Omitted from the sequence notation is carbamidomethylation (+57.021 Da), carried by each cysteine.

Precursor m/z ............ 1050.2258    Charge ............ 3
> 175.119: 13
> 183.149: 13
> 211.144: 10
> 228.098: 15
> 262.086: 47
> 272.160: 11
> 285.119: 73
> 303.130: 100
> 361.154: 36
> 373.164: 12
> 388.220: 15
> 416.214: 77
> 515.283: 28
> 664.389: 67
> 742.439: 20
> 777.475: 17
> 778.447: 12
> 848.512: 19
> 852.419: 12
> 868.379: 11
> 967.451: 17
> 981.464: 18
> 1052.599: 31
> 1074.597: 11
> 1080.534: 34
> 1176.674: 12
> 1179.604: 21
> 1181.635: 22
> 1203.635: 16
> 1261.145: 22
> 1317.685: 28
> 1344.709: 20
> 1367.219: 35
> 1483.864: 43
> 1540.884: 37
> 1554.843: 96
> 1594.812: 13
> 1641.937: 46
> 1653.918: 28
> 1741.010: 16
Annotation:
m/z 175.119: y1 +R
m/z 664.389: y6
m/z 777.475: y7 +L
m/z 848.512: y8 +A
m/z 1052.599: y10 +GF
m/z 1181.635: y11 +E
m/z 1344.709: y12 +Y
m/z 1554.843: y14 +PI
m/z 1653.918: y15 +V
m/z 1203.635: y23++
m/z 1261.145: y24++ +D
m/z 1317.685: y25++ +L
m/z 1367.219: y26++ +V
m/z 303.130: b3 +[Carbamyl]-TTG
m/z 416.214: b4 +I
m/z 515.283: b5 +V
m/z 1594.812: b16
m/z 228.098: b2-H2O
m/z 285.119: b3-H2O
m/z 388.220: a4
m/z 183.149: int(PI-CO)
m/z 211.144: int(PI)
m/z 272.160: int(TGI)
First choice: [Carbamyl]-TTGIVLDSGDGVTHVVPIYEGFALPHAIAR [weak]
Measured neutral mass: 3147.656 Da

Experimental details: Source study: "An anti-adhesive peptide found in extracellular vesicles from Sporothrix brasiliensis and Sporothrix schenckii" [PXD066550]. Sample origin: Sporothrix sp. Proteolysis: trypsin. Spectra were recorded on Orbitrap Exploris 480 using HCD fragmentation.